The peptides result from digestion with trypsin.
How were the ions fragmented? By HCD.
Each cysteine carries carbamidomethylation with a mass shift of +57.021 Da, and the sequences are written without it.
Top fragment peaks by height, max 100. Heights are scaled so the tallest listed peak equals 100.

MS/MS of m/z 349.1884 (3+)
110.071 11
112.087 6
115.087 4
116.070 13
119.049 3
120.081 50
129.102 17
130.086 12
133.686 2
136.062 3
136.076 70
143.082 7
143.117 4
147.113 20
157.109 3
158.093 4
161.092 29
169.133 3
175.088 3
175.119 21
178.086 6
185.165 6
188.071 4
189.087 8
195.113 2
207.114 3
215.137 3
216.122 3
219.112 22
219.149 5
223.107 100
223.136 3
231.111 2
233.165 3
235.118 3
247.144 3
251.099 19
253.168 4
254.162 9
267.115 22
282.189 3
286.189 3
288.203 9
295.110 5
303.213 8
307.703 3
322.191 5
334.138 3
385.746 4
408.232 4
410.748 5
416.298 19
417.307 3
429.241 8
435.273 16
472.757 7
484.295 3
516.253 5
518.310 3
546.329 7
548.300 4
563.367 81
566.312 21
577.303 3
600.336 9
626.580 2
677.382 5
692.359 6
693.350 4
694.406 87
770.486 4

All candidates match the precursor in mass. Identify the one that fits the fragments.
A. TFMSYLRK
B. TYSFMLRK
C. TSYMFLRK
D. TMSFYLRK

The answer is C.

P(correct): 0.99
Explained peaks: 147.113 y1+ | 303.213 y2+ | 416.298 y3+ | 563.367 y4+ | 282.189 y4++ | 694.406 y5+ | 429.241 y6++ | 472.757 y7++ | 189.087 b2+ | 129.102 y1-H2O+ | 130.086 y1-NH3+ | 286.189 y2-NH3+ | 677.382 y5-NH3+ | 334.138 b3-H2O+ | 161.092 a2+ | 267.115 internal YM-CO | 295.110 internal YM | 548.300 internal MFLR | 112.087 imm R-NH3 | 120.081 imm F | 136.076 imm Y